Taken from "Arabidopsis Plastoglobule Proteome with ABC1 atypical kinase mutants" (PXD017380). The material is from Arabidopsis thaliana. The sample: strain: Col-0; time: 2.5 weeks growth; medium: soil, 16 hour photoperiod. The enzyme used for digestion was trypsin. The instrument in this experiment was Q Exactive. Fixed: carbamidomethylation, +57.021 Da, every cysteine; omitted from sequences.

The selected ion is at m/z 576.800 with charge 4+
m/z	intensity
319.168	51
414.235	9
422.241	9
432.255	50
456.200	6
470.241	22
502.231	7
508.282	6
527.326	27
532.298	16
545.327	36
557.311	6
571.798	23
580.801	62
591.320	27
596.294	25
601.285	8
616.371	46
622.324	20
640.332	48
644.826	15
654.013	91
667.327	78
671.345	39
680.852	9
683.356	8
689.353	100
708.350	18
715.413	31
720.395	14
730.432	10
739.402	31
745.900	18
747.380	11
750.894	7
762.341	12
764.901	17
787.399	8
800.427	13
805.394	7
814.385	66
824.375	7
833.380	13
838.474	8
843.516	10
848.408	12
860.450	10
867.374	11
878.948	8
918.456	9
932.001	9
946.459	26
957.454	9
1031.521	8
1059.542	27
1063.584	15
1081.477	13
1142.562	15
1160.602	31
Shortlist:
1. VNMPPGAFIAENPQVVALLDGK plus an aluminium ion in place of three protons (+23.958 Da), site not determined (0.40)
Assignments:
- 689.353: y13 2+
- 667.327: b7
- 814.385: b8
- 580.801: y11-NH3 2+
- 640.332: y6
- 1160.602: y11-NH3
- 739.402: y7
- 596.294: b6
- 470.241: PPGAF internal
- 622.324: y6-H2O
- 745.900: y14 2+
- 532.298: y10 2+
- 644.826: y12-H2O 2+
- 1063.584: y10
- 680.852: y13-NH3 2+
- 932.001: y18 2+
- 838.474: y8
- 456.200: y4
- 557.311: PGAFIA internal